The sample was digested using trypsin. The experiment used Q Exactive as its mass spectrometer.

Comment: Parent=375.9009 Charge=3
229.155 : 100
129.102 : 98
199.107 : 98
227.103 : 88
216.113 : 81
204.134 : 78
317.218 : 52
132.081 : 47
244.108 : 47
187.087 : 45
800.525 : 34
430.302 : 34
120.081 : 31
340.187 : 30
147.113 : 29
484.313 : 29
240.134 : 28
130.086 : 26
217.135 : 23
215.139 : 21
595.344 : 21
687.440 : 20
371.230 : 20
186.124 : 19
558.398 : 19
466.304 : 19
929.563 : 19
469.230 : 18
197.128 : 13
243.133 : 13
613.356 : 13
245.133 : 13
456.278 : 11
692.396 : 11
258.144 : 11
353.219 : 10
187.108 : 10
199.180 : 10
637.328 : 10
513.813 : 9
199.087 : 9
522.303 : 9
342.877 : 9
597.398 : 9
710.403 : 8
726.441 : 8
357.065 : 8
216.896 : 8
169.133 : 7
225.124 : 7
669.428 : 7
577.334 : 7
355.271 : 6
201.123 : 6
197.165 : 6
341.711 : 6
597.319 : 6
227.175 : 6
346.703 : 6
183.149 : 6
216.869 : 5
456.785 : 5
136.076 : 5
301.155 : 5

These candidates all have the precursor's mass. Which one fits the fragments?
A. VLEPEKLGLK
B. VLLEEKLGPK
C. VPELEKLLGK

C, that is, VPELEKLLGK.

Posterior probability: 99%
Ion assignments: 129.102 y1-H2O; 130.086 y1-NH3; 147.113 y1; 169.133 a2; 186.124 y2-H2O; 187.108 y2-NH3; 197.128 b2; 204.134 y2; 317.218 y3; 340.187 b6-NH3²⁺; 342.877 y9³⁺; 353.219 int(LEK-H2O); 355.271 int(KLL); 371.230 int(LEK); 430.302 y4; 456.278 y8-H2O²⁺; 469.230 int(PELE); 484.313 int(LEKL); 513.813 y9²⁺; 558.398 y5; 669.428 y6-H2O; 687.440 y6; 800.525 y7; 929.563 y8